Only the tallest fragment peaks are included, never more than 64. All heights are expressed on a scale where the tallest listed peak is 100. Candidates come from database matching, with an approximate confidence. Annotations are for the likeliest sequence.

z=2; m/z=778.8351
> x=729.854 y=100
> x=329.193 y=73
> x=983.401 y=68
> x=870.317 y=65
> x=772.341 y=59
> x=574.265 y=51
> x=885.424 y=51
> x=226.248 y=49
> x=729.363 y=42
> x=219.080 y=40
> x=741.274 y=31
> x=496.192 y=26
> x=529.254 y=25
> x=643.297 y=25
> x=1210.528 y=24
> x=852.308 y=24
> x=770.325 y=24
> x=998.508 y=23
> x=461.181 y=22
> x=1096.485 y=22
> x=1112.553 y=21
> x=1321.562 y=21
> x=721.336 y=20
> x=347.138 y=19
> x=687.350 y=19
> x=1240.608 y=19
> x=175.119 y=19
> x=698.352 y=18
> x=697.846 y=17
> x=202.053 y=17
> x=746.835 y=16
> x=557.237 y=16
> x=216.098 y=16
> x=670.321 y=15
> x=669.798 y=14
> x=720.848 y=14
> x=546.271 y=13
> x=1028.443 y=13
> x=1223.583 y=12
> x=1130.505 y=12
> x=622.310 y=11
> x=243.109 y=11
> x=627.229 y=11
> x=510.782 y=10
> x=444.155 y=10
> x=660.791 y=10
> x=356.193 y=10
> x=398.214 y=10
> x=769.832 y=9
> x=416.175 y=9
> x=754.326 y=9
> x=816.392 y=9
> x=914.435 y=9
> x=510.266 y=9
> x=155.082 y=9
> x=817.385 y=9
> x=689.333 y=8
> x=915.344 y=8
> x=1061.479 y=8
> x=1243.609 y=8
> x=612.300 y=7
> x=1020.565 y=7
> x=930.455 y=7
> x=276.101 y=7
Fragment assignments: 155.082 b2-CH4SO, 175.119 y1, 219.080 b2, 243.109 int(QN), 276.101 int(M(ox)Q), 329.193 y3, 347.138 b3, 356.193 int(QNL), 398.214 y4-H3PO4, 444.155 b4-NH3, 461.181 b4, 496.192 y4, 510.266 b5-CH4SO, 529.254 y5-H3PO4, 546.271 a5, 557.237 b5-NH3, 574.265 b5, 627.229 y5, 643.297 y6-H3PO4, 660.791 y11-H2O²⁺, 669.798 y11²⁺, 670.321 b6-NH3, 687.350 b6, 741.274 y6, 746.835 prec-CH4SO²⁺, 769.832 prec-H2O²⁺, 770.325 prec-NH3²⁺, 772.341 y7-H3PO4, 816.392 b7, 852.308 y7-H2O, 870.317 y7, 885.424 y8-H3PO4, 983.401 y8, 998.508 y9-H3PO4, 1061.479 b9, 1096.485 y9, 1112.553 y10-H3PO4, 1130.505 b10-H3PO4, 1210.528 y10, 1240.608 y11-H3PO4, 1321.562 y11-NH3
Candidates:
1. AM(ox)QNLIENMS(ph)PGR [very high, 99%]
PTMs: oxidation on M2 and phosphorylation on S10
Mass error: +2.1 ppm
Matched intensity: 70%
Backbone bonds with an ion: 10 of 12
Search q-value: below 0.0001
Residues the ladder does not order: A1-M2, P11-G12

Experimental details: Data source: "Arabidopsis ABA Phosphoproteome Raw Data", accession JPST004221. The biological material was derived from Arabidopsis thaliana. Sample details: strain: Col-0; genotype: wild type; material: root; treatment: abscisic acid (ABA); dose: 50 µM; time: 0 min; extract: phosphopeptide enrichment (HAMMOC). Proteolytic enzyme: trypsin. Spectra were recorded on Q Exactive using HCD fragmentation.